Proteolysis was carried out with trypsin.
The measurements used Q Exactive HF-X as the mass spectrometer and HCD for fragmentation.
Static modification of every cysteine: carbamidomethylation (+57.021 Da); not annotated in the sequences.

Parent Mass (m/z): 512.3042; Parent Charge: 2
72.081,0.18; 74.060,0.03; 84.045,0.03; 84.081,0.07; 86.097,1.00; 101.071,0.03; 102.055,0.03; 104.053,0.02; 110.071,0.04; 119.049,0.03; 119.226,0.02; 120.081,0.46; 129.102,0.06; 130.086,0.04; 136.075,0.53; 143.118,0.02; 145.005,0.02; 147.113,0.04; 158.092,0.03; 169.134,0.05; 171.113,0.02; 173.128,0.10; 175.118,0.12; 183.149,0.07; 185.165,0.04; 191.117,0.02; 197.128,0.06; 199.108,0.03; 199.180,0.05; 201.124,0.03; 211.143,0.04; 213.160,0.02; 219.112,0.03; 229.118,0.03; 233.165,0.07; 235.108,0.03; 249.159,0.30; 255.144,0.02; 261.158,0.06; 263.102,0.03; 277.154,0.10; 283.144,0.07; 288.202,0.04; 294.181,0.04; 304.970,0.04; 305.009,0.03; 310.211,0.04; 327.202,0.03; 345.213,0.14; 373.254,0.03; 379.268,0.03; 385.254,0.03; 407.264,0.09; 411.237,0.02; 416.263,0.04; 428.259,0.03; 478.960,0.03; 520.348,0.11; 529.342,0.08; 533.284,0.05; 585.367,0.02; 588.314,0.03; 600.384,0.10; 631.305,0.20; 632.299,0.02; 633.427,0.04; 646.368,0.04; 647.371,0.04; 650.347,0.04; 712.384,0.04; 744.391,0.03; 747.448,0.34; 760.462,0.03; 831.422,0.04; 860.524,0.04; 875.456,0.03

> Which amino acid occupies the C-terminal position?
Arginine, R.

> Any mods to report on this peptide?
No modification to report.

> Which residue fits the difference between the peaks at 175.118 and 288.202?
Taking the difference yields 113.084, in agreement with leucine or isoleucine (L/I), residue mass 113.084.

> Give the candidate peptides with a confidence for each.
YLFALQIR (99%)

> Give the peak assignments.
imm. Q-NH3: 84.045
imm. L/I: 86.097
imm. Q: 101.071
imm. F: 120.081
imm. Y: 136.075
y1-NH3: 158.092
y1: 175.118
FA-CO internal: 191.117
FA internal: 219.112
LF-CO internal: 233.165
a2: 249.159
LF internal: 261.158
b2: 277.154
y2: 288.202
y3: 416.263
y4: 529.342
y5: 600.384
y6: 747.448
y7: 860.524

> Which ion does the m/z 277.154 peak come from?
The ion b2 accounts for m/z 277.154: the first 2 residues (YL), charge 1+.

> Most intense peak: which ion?
Assignment for m/z 86.097: imm. L/I, i.e. the immonium ion of leucine or isoleucine.

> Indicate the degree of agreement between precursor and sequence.
The deviation from the calculated m/z of 512.3029 is +2.5 ppm.